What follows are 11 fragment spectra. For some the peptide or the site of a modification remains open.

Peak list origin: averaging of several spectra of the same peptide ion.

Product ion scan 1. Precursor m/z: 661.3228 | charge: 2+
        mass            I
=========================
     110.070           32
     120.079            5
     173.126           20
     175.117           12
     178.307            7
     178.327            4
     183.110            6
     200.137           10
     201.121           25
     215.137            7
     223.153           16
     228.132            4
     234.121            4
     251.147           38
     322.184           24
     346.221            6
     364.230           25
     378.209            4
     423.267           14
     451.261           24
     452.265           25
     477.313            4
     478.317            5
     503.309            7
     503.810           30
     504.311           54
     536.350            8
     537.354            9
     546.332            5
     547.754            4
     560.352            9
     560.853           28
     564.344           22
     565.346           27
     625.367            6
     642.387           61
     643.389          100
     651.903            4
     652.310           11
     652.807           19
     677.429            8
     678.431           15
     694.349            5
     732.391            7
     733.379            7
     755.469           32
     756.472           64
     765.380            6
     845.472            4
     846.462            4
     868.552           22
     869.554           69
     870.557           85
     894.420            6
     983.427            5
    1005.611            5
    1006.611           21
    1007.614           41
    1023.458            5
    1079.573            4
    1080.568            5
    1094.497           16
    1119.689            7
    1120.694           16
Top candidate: QVAEEAEKDFR (high, 90%)
Share of listed intensity explained: 11%
Residues the ladder does not order: Q1-V2, E7-D9
What each peak is: 120.079 is imm(F), 175.117 is y1, 200.137 is a2, 228.132 is b2, 322.184 is y2, 547.754 is y9^2+, 652.310 is parent-H2O^2+, 652.807 is parent-NH3^2+, 694.349 is y5, 765.380 is y6, 894.420 is y7, 983.427 is b9-NH3, 1023.458 is y8, 1094.497 is y9

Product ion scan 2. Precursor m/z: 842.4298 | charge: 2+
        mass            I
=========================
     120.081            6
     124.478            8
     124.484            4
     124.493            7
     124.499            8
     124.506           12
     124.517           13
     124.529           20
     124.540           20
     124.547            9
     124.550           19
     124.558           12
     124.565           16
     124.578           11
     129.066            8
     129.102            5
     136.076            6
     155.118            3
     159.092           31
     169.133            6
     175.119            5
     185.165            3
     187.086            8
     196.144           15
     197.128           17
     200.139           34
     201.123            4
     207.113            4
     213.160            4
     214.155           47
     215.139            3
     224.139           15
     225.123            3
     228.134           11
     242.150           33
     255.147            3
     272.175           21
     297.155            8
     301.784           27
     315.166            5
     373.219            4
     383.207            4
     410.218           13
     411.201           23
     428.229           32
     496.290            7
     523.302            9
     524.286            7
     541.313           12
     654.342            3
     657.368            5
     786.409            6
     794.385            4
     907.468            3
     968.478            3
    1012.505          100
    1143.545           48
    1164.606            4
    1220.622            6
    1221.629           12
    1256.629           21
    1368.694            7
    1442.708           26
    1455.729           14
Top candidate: QIWIMPEENGITPR (very high, 99%)
Share of listed intensity explained: 57%
Residues the ladder does not order: Q1-I2, P6-E7, N9-I11
What each peak is: 159.092 is imm(W), 175.119 is y1, 197.128 is int. IT-H2O, 214.155 is a2, 215.139 is int. IT, 224.139 is b2-H2O, 225.123 is b2-NH3, 242.150 is b2, 255.147 is y2-NH3, 272.175 is y2, 373.219 is y3, 410.218 is b3-H2O, 411.201 is b3-NH3, 428.229 is b3, 523.302 is b4-H2O, 524.286 is b4-NH3, 541.313 is b4, 654.342 is b5-H2O, 657.368 is y6, 786.409 is y7, 1012.505 is y9, 1143.545 is y10, 1256.629 is y11, 1442.708 is y12

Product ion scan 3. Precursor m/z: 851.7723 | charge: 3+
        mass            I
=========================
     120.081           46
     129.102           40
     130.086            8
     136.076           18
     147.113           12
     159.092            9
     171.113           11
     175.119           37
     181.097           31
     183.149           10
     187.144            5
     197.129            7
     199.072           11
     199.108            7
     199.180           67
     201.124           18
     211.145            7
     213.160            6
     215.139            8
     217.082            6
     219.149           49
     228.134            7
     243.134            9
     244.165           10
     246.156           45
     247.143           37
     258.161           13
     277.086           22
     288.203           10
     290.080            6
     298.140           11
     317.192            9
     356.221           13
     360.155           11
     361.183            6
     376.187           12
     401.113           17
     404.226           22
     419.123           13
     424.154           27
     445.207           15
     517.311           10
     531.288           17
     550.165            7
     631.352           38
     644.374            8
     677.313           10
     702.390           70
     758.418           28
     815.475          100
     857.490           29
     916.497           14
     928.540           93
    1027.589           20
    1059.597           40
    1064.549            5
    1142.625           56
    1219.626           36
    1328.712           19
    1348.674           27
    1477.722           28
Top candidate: QRNDAHKLIEEC(cam)MILANISAAR (very high, 99%)
Share of listed intensity explained: 42%
Residues the ladder does not order: Q1-H6, K7-I9, M13-I14
What each peak is: 175.119 is y1, 201.124 is int. IS, 215.139 is int. IE-CO, 228.134 is int. NI, 243.134 is int. IE, 246.156 is y2, 290.080 is int. EC(cam), 317.192 is y3, 356.221 is int. LIE, 401.113 is int. EEC(cam)-H2O, 404.226 is y4, 419.123 is int. EEC(cam), 517.311 is y5, 550.165 is int. EEC(cam)M, 631.352 is y6, 702.390 is y7, 815.475 is y8, 916.497 is y16^2+, 1059.597 is y10, 1219.626 is y11, 1348.674 is y12, 1477.722 is y13

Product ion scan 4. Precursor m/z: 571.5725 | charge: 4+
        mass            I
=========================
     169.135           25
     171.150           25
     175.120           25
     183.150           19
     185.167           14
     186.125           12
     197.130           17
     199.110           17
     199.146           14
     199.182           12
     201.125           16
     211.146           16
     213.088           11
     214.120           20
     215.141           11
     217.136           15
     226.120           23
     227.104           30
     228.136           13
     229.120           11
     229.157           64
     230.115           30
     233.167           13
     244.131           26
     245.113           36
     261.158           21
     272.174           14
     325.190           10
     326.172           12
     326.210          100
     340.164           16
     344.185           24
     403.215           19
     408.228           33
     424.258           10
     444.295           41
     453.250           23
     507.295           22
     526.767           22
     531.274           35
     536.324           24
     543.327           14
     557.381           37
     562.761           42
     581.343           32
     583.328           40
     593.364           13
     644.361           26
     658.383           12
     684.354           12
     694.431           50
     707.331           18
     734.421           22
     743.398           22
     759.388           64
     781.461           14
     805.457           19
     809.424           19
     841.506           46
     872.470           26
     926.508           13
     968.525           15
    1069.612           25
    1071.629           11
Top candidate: QKHPTIPVGLLMYANLVFNK (high, 90%)
Share of listed intensity explained: 15%
Residues the ladder does not order: Q1-L10, L11-M12, N15-L16, N19-K20
What each peak is: 244.131 is y2-NH3, 261.158 is y2, 408.228 is y3, 507.295 is y4, 536.324 is b10^2+, 658.383 is b12^2+, 734.421 is y6, 805.457 is y7, 968.525 is y8, 1069.612 is y19-NH3^2+, 1071.629 is b10

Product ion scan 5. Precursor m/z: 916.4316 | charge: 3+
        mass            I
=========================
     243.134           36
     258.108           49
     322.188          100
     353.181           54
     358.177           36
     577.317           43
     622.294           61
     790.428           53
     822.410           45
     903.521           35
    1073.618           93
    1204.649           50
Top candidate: Q(pyro)FVAC(cam)QMTPAKYDSTTLTVGAGDFR (low, 60%)
What each peak is: 322.188 is y2, 358.177 is b3, 622.294 is y6, 822.410 is y8

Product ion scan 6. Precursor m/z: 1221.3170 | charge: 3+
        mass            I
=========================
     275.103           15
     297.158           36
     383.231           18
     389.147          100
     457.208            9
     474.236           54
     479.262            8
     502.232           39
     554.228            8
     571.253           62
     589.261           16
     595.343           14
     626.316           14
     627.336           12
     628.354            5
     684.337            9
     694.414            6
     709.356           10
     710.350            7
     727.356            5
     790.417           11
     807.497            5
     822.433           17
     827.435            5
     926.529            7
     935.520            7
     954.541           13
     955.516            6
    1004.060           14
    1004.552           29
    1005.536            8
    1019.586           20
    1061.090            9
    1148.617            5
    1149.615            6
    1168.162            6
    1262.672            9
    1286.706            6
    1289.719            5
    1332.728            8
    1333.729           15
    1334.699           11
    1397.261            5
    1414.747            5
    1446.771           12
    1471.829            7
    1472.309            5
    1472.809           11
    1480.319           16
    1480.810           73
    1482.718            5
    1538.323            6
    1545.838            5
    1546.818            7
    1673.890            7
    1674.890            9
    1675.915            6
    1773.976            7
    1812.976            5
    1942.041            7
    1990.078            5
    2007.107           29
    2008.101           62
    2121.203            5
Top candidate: Q(pyro)YNISLPAQSLETLIPHVQVIAN(deam)EPDLVSFLTK (high, 95%)
Share of listed intensity explained: 68%
Residues the ladder does not order: Q1-Y2, P7-Q9, S10-E12, T13-L14, P16-H17, V20-I21, A22-N23, P25-D26, S29-K33
What each peak is: 275.103 is b2, 297.158 is int. PAQ, 389.147 is b3, 474.236 is a4, 502.232 is b4, 571.253 is b5-H2O, 589.261 is b5, 595.343 is y5, 626.316 is int. PAQSLE, 684.337 is b6-H2O, 694.414 is y6, 807.497 is y7, 1004.552 is y18^2+, 1019.586 is y9, 1061.090 is y19^2+, 1148.617 is y10, 1149.615 is y10 isotope, 1168.162 is y21^2+, 1332.728 is y24^2+, 1334.699 is y12, 1471.829 is y27-H2O^2+, 1472.309 is y27-NH3^2+, 1472.809 is y27-NH3^2+ isotope, 1480.810 is y27^2+, 1546.818 is y14, 1674.890 is y15, 1675.915 is y15 isotope, 1773.976 is y16, 1990.078 is y18-H2O, 2008.101 is y18, 2121.203 is y19

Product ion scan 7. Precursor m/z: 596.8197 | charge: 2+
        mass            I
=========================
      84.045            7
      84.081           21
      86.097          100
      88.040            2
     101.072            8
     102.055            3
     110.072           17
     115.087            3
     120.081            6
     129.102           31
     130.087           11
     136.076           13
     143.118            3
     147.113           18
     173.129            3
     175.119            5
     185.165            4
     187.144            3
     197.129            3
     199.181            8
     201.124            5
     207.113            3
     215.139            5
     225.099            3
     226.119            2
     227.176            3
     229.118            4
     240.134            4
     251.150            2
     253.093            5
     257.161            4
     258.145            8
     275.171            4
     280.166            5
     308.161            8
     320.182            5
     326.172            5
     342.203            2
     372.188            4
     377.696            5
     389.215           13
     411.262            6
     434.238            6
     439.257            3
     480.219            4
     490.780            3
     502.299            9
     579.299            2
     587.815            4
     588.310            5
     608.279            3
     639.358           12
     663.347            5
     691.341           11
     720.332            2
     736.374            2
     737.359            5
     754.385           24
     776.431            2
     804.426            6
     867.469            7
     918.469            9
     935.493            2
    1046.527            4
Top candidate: Q(pyro)TLIDHLNQK (very high, 99%)
Share of listed intensity explained: 88%
Residues the ladder does not order: Q1-T2
What each peak is: 84.045 is a1, 84.081 is imm(K-NH3), 86.097 is imm(L/I), 88.040 is imm(D), 101.072 is imm(Q), 110.072 is imm(H), 129.102 is y1-H2O, 130.087 is y1-NH3, 147.113 is y1, 187.144 is int. TL-CO, 197.129 is int. TL-H2O, 199.181 is int. LI-CO, 201.124 is int. ID-CO, 215.139 is int. TL, 225.099 is int. DH-CO, 227.176 is int. LI, 229.118 is int. ID, 251.150 is int. HL, 253.093 is int. DH, 257.161 is y2-H2O, 258.145 is y2-NH3, 275.171 is y2, 308.161 is b3-H2O, 320.182 is y5^2+, 326.172 is b3, 342.203 is int. LID, 372.188 is y3-NH3, 377.696 is y6^2+, 389.215 is y3, 411.262 is a4, 434.238 is y7^2+, 439.257 is b4, 480.219 is int. DHLN, 490.780 is y8^2+, 502.299 is y4, 587.815 is parent-H2O^2+, 588.310 is parent-NH3^2+, 639.358 is y5, 663.347 is a6, 691.341 is b6, 736.374 is y6-H2O, 737.359 is y6-NH3, 754.385 is y6, 776.431 is a7, 804.426 is b7, 867.469 is y7, 918.469 is b8, 1046.527 is b9

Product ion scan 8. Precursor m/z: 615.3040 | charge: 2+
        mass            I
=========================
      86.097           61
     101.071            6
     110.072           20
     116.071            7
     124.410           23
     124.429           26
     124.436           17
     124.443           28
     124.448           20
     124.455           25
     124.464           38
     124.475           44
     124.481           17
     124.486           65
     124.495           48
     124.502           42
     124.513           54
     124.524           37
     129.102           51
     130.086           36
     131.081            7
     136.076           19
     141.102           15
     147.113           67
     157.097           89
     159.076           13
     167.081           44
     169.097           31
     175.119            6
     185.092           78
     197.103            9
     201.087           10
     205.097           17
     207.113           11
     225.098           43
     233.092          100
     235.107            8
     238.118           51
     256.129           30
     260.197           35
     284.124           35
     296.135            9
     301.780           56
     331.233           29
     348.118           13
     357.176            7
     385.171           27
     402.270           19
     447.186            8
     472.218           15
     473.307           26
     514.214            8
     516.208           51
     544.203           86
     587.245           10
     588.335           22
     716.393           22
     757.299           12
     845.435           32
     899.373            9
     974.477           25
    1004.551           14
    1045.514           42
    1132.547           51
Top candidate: PSAEEQDAAALK (very high, 99%)
Share of listed intensity explained: 46%
Residues the ladder does not order: none
What each peak is: 86.097 is imm(L/I), 101.071 is imm(Q), 129.102 is y1-H2O, 130.086 is y1-NH3, 131.081 is int. SA-CO, 147.113 is y1, 157.097 is a2, 159.076 is int. SA, 167.081 is b2-H2O, 185.092 is b2, 201.087 is int. AE, 238.118 is b3-H2O, 256.129 is b3, 260.197 is y2, 331.233 is y3, 357.176 is a4, 385.171 is b4, 402.270 is y4, 473.307 is y5, 514.214 is b5, 588.335 is y6, 716.393 is y7, 757.299 is b7, 845.435 is y8, 899.373 is b9, 974.477 is y9, 1045.514 is y10, 1132.547 is y11

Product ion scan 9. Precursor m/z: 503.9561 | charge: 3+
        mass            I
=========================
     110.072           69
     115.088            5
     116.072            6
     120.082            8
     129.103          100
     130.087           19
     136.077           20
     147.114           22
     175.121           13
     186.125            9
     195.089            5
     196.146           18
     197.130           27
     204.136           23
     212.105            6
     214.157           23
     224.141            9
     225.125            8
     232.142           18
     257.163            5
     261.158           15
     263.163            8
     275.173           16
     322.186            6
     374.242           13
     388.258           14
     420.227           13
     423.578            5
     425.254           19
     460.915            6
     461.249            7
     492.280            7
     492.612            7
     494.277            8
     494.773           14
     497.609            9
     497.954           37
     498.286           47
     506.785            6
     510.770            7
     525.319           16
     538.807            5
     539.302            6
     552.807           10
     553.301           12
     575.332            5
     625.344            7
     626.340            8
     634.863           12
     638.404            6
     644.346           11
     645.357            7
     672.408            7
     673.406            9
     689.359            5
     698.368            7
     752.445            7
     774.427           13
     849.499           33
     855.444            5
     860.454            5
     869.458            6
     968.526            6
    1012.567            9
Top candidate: QLGAKYPNLHLAGK (very high, 99%)
Share of listed intensity explained: 70%
Residues the ladder does not order: Q1-L2, G3-K5
What each peak is: 110.072 is imm(H), 129.103 is y1-H2O, 130.087 is y1-NH3, 136.077 is imm(Y), 147.114 is y1, 186.125 is y2-H2O, 204.136 is y2, 212.105 is int. PN, 214.157 is a2, 224.141 is b2-H2O, 225.125 is b2-NH3, 257.163 is y3-H2O, 263.163 is y5^2+, 275.173 is y3, 322.186 is b6-H2O^2+, 388.258 is y4, 420.227 is int. GAKY, 423.578 is y12^3+, 425.254 is y8^2+, 497.954 is parent-H2O^3+, 498.286 is parent-NH3^3+, 506.785 is y9^2+, 525.319 is y5, 552.807 is b10-H2O^2+, 553.301 is b10-NH3^2+, 575.332 is int. PNLHL, 634.863 is y12^2+, 638.404 is y6, 644.346 is b6-NH3, 645.357 is b12-NH3^2+, 752.445 is y7, 849.499 is y8, 855.444 is b8-NH3, 968.526 is b9-NH3, 1012.567 is y9

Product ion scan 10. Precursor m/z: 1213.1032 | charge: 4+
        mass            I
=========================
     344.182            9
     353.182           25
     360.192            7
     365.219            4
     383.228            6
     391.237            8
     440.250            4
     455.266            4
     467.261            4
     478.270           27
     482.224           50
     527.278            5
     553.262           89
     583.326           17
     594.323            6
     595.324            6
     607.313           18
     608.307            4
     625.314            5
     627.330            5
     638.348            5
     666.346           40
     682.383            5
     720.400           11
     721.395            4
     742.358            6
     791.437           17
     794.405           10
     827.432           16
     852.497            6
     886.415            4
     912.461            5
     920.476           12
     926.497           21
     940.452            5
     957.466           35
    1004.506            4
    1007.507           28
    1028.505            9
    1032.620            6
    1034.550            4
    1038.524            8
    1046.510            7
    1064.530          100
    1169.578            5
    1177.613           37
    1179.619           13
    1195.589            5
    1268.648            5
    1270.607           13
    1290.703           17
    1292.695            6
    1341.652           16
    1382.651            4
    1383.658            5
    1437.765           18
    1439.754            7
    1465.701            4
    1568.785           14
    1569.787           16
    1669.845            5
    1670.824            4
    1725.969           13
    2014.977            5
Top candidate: Q(pyro)IQEALQYAN(deam)QAQVTKPQIQQTQDVTQDTMFLLGSEALESMIK (high, 95%)
Share of listed intensity explained: 68%
Residues the ladder does not order: Q1-Q3, N10-D28, T29-M30, M41-K43
What each peak is: 353.182 is b3, 391.237 is y3, 455.266 is int. TKPQ, 467.261 is int. PQIQ, 478.270 is y4, 482.224 is b4, 553.262 is b5, 595.324 is int. PQIQQ, 607.313 is y5, 608.307 is y5 isotope, 638.348 is a6, 666.346 is b6, 720.400 is y6, 721.395 is y6 isotope, 791.437 is y7, 794.405 is b7, 920.476 is y8, 957.466 is b8, 1007.507 is y9, 1028.505 is b9, 1046.510 is y10-H2O, 1064.530 is y10, 1169.578 is y21-H2O^2+, 1177.613 is y11, 1290.703 is y12, 1437.765 is y13, 1669.845 is y15, 1670.824 is y15 isotope

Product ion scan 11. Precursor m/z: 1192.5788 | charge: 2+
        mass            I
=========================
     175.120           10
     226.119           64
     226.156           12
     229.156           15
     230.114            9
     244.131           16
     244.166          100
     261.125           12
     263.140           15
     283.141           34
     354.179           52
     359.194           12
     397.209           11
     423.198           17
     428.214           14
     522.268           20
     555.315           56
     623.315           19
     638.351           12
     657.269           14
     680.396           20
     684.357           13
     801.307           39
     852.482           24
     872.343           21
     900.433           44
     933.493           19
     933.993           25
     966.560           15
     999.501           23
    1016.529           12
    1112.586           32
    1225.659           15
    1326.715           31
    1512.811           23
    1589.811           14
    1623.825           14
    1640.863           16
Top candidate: Q(pyro)DYEPQGASVTILVSEEPVDPK (very high, 99%)
Share of listed intensity explained: 69%
Residues the ladder does not order: Q1-E4, P5-Q6, S9-V10, S15-E16, P18-V19, P21-K22
What each peak is: 226.119 is int. PQ, 226.156 is y2-H2O, 244.166 is y2, 283.141 is int. PQG, 354.179 is int. PQGA, 359.194 is y3, 555.315 is y5, 684.357 is y6, 801.307 is b7, 872.343 is b8, 900.433 is y8, 933.493 is y18^2+, 933.993 is y18^2+ isotope, 999.501 is y9, 1112.586 is y10, 1225.659 is y11, 1326.715 is y12, 1512.811 is y14, 1640.863 is y16

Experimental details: In terms of species, the sample is from Escherichia coli. The technique used to fragment the peptides was HCD.